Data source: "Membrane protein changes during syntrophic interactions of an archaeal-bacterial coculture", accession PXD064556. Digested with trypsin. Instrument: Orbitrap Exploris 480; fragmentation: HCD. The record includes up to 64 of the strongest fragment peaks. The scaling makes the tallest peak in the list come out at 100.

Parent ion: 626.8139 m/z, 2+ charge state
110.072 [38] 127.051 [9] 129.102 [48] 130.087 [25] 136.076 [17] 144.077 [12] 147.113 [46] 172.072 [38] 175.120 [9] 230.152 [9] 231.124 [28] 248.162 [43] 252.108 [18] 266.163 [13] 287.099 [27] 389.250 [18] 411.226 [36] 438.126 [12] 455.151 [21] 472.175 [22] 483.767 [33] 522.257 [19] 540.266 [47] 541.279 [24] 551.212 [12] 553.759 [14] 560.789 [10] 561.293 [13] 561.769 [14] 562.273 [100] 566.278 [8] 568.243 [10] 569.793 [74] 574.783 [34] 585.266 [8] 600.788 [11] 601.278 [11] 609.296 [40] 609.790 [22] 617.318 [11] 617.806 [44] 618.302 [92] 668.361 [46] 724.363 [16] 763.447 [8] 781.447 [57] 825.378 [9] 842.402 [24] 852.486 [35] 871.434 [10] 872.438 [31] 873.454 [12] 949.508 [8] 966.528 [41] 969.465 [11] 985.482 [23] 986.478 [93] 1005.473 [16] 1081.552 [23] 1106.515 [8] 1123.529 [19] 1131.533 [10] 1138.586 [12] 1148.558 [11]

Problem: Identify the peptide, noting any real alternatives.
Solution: NGDNALKEYTK (99%)

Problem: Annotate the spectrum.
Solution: 618.302 = precursor-NH3++, 569.793 = y10++, 781.447 = y6, 129.102 = y1-H2O, 540.266 = y4, 668.361 = y5, 147.113 = y1, 617.806 = precursor-H2O++, 248.162 = y2, 966.528 = y8, 172.072 = b2, 411.226 = y3, 852.486 = y7, 483.767 = y8++, 287.099 = b3, 130.087 = y1-NH3, 541.279 = y9++, 842.402 = b8, 1081.552 = y9, 472.175 = b5, 455.151 = b5-NH3, 522.257 = y4-H2O, 136.076 = Imm-Y, 1005.473 = b9, 553.759 = b10++, 561.293 = y10-H2O++ 13C, 144.077 = a2, 1138.586 = y10, 568.243 = b6-NH3, 560.789 = y10-H2O++, 825.378 = b8-NH3, 230.152 = y2-H2O, 585.266 = b6, 763.447 = y6-H2O, 1106.515 = b10, 949.508 = y8-NH3

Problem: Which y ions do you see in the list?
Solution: y1, y2, y3, y4, y5, y6, y7, y8, y9 and y10.

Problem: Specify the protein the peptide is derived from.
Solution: Histidinol dehydrogenase (hisD, P60862, Methanococcus maripaludis), residues 42 to 52.

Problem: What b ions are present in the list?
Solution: b2, b3, b5, b6, b8, b9 and b10.

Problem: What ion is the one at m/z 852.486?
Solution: m/z 852.486, ion y7, the last 7 residues (ALKEYTK), charge 1+.